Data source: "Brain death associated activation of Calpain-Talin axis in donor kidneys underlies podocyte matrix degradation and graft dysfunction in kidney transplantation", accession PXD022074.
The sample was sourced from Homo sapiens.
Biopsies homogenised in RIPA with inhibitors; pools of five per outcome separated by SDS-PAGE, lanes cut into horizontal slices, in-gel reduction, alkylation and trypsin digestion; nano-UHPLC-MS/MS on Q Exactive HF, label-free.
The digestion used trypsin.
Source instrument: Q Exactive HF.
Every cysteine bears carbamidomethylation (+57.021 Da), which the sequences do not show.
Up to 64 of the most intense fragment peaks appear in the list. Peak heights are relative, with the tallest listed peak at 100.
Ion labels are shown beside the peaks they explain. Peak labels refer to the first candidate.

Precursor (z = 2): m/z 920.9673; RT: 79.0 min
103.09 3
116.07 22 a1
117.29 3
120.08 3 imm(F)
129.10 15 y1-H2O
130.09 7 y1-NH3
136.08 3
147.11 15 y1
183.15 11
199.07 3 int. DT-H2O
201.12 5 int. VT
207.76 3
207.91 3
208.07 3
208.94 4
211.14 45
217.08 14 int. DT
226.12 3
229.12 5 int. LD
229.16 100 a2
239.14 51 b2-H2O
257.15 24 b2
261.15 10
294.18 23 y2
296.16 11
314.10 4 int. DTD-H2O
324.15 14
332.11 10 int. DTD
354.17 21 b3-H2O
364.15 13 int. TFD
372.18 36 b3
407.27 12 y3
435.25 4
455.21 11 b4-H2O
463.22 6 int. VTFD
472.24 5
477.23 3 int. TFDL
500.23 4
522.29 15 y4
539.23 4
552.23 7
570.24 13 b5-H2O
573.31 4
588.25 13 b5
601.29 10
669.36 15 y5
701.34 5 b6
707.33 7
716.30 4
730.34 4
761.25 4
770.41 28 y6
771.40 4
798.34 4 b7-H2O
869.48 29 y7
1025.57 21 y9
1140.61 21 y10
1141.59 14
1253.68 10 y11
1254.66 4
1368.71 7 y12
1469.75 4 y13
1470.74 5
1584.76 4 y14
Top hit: [+42.0106]-TLDTDLDGVVTFDLFK
Estimated confidence: probable, 90%
Bond coverage: 13 of 15; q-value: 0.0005; Source protein: Calpain-1 catalytic subunit (CAPN1, P07384); Species: Homo sapiens; Order not fixed by the main ion series: T1-L2, G8-V9